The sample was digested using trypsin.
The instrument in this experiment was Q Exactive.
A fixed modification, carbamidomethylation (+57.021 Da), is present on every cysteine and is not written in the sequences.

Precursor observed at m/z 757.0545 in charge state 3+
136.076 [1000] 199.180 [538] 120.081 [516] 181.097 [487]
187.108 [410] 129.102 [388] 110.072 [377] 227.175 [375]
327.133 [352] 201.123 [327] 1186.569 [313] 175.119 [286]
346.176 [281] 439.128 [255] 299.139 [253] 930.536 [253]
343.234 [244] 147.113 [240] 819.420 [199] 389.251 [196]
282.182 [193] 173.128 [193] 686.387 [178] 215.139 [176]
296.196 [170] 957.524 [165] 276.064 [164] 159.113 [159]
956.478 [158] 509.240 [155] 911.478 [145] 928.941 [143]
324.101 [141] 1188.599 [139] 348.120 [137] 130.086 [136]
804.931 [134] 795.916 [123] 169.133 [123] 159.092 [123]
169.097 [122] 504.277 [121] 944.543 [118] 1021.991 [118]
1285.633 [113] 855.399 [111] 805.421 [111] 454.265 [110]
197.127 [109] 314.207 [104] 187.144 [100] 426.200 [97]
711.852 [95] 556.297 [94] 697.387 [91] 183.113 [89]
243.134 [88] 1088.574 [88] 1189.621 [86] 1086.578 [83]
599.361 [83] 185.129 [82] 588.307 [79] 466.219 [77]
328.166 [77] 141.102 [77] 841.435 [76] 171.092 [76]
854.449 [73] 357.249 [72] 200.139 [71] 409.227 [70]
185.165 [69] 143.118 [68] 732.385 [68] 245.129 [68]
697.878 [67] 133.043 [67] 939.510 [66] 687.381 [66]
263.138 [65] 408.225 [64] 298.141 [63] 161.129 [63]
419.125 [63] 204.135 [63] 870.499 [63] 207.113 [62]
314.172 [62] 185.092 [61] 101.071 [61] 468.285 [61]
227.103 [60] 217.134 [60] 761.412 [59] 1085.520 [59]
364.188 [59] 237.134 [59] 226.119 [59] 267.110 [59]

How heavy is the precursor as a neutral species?
The value is 2268.142 Da, the product of (m/z − 1.00728) and 3.

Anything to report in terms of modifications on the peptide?
Nope.

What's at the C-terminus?
R (arginine).

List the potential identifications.
ILSVFGTEHVTEHSLDDITR, probability 99%

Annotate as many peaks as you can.
m/z 175.119: y1+
m/z 389.251: y3+
m/z 504.277: y4+
m/z 732.385: y6+
m/z 819.420: y7+
m/z 956.478: y8+
m/z 1085.520: y9+
m/z 1186.569: y10+
m/z 1285.633: y11+
m/z 711.852: y12++
m/z 855.399: y15++
m/z 928.941: y16++
m/z 1021.991: y18++
m/z 227.175: b2+
m/z 314.207: b3+
m/z 296.196: b3-H2O+
m/z 199.180: a2+
m/z 110.072: imm H
m/z 120.081: imm F

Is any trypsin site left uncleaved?
None were missed.

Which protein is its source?
AMP-dependent synthetase/ligase domain-containing protein (NCU01170, Q1K863), residues 129 to 148.

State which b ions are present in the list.
b2 and b3.